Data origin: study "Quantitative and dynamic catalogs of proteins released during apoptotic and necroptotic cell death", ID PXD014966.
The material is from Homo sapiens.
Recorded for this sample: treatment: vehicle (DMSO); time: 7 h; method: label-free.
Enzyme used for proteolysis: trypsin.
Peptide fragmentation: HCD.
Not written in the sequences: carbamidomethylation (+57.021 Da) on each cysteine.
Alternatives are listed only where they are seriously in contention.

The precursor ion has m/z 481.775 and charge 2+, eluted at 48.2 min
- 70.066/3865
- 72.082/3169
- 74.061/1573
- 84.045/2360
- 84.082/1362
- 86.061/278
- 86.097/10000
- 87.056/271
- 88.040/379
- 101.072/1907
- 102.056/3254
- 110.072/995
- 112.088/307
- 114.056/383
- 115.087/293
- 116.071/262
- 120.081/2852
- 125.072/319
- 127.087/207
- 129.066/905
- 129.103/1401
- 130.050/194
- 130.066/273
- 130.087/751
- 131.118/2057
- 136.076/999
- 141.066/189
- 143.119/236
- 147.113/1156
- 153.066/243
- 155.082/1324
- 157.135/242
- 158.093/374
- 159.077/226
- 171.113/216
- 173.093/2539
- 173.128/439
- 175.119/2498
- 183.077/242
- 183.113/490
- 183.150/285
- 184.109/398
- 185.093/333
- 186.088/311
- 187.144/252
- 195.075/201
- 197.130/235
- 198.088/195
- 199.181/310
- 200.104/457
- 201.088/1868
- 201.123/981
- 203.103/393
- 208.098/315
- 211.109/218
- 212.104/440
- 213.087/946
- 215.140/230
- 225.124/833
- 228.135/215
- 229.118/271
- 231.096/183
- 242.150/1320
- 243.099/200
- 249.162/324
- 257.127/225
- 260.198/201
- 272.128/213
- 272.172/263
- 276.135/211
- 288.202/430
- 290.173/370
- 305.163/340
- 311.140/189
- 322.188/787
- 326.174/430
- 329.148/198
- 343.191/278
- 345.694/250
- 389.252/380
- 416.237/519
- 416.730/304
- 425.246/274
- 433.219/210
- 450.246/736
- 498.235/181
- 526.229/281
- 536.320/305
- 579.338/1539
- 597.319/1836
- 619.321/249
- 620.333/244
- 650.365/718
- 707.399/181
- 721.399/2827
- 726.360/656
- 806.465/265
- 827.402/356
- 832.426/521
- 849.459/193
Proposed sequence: LQANFTIR
Reliability: 0.99
Modifications: none
Elemental formula: C43H71N13O12
Theoretical neutral mass: 961.5345 Da
Share of listed intensity explained: 37%
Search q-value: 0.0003
Protein match: tRNA (guanine(26)-N(2))-dimethyltransferase (TRMT1, Q9NXH9)
Precursor neutral mass: 961.535 Da
Residues the ladder does not order: none
Peaks accounted for:
- Imm-T, 74.061
- Imm-Q-NH3, 84.045
- Imm-L/I, 86.097
- Imm-N, 87.056
- Imm-Q, 101.072
- Imm-R-NH3, 112.088
- Imm-F, 120.081
- y1-NH3, 158.093
- y1, 175.119
- b2-NH3, 225.124
- b2, 242.150
- y2, 288.202
- y3, 389.252
- y4, 536.320
- y5, 650.365
- y6, 721.399
- y7-NH3, 832.426
- y7, 849.459